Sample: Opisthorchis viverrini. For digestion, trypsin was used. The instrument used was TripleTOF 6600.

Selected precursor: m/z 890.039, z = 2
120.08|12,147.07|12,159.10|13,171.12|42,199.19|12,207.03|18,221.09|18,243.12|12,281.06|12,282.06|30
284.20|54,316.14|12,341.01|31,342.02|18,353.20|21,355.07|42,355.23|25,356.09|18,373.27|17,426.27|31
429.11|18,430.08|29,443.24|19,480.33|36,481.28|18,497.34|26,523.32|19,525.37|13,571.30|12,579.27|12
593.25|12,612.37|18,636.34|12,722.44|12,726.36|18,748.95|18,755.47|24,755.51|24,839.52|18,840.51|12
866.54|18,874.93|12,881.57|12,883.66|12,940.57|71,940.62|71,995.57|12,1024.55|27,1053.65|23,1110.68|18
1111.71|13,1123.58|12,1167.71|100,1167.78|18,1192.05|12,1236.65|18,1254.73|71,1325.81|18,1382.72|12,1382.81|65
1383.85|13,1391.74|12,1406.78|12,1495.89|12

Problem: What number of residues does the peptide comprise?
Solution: A total of 19 residues.

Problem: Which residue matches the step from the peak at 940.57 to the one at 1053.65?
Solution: Gap: 113.08 | Match: leucine or isoleucine (L/I) | Residue mass: 113.08

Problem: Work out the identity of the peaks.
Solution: 755.51 is y7; 940.57 is y9; 1053.65 is y10; 1110.68 is y11; 1167.71 is y12; 1254.73 is y13; 1325.81 is y14; 1382.81 is y15; 1495.89 is y16; 840.51 is y18^2; 284.20 is b3; 612.37 is b7; 1406.78 is b16; 866.54 is y8-NH3

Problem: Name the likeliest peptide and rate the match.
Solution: VALLGASGGIGQPTALLLK, firm

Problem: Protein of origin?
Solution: Malate dehydrogenase (X801_10587, A0A1S8WGR3), residues 28 to 46.

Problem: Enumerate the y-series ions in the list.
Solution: y7, y9, y10, y11, y12, y13, y14, y15, y16 and y18.

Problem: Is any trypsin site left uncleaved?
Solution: Zero missed sites.